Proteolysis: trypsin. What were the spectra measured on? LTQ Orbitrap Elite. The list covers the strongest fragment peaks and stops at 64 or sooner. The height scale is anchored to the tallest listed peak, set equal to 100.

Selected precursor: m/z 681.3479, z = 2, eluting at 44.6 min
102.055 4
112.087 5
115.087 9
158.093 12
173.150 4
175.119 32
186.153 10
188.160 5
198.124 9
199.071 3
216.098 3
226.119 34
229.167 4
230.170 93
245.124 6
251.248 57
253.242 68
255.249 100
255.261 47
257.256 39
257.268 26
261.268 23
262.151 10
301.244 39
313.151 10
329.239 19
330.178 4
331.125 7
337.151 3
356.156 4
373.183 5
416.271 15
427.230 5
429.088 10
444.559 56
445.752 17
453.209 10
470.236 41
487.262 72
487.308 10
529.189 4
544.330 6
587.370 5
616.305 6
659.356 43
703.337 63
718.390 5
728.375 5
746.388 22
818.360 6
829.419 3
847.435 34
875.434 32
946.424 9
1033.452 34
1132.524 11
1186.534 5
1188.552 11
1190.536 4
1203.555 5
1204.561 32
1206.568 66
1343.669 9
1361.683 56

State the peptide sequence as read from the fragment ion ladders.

Precursor m/z = 681.3479, charge = 2+, neutral mass = 1360.681 Da.

Start at 19.018 (water plus a proton) and follow the y series from the C-terminus:
y1 175.119: +156.101 = R
y2 262.151: +87.032 = S
y4 487.262: +225.111 = a mass that would fit P + Q
y5 616.305: +129.043 = E
y6 703.337: +87.032 = S
y7 818.360: +115.023 = D
y? 946.424: +128.064 = a mass that would fit Q, or A + G
y? 1033.452: +87.028 = S
Delta mass, final y ion to intact peptide (MH+): 328.24 = V with the terminal +229.16

Reading the b ions from the N-terminus, with a proton (1.007) as the start:
b1 329.239: +328.232 = V with the terminal +229.16
b2 416.271: +87.032 = S
b3 487.308: +71.037 = A
b4 544.330: +57.022 = G
b5 659.356: +115.026 = D
b6 746.388: +87.032 = S
b7 875.434: +129.046 = E

Combined: (+229.16)-VSAGDSE[225.111]SR. These steps give only the mass of each gap.

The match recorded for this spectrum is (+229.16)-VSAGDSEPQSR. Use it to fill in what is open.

- PQ: calculated 225.111, observed 225.111
Whole peptide: calculated 1360.679 Da, measured 1360.681.

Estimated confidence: confident
Peak annotations: 102.055 = imm(E); 112.087 = imm(R-NH3); 158.093 = y1-NH3+; 175.119 = y1+; 216.098 = internal SAG; 230.170 = cleaved tag; 245.124 = y2-NH3+; 262.151 = y2+; 301.244 = a1+; 313.151 = internal PQS; 329.239 = b1+; 331.125 = internal SAGD; 373.183 = y3-NH3+; 416.271 = b2+; 470.236 = y4-NH3+; 487.262 = y4+; 487.308 = b3+; 544.330 = b4+; 616.305 = y5+; 659.356 = b5+; 703.337 = y6+; 718.390 = a6+; 728.375 = b6-H2O+; 746.388 = b6+; 818.360 = y7+; 847.435 = a7+; 875.434 = b7+; 946.424 = y9+; 1033.452 = y10+; 1361.683 = parent+